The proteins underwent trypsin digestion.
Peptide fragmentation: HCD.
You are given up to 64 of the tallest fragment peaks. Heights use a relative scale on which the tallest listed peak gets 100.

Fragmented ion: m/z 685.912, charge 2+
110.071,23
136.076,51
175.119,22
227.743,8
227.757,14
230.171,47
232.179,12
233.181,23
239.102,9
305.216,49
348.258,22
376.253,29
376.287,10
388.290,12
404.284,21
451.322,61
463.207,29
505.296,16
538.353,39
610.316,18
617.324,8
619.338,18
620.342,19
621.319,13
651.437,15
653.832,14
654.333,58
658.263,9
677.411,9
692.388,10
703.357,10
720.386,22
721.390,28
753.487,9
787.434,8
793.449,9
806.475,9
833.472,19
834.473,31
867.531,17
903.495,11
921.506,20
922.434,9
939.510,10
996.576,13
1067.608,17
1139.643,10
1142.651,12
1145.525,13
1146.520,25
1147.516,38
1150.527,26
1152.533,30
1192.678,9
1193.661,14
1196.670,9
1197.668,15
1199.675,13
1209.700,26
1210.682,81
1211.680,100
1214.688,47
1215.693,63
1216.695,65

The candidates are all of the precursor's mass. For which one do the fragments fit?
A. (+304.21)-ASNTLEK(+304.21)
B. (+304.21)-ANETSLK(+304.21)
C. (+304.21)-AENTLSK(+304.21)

Best fit: C
Matched ions (b and y): 2 for A, 5 for B and 8 for C.

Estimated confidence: 0.99
Fragment annotation:
305.216: tag ion
348.258: a1
376.253: b1
451.322: y1
505.296: b2
538.353: y2
619.338: b3
651.437: y3
692.388: a4
703.357: b4-NH3
720.386: b4
833.472: b5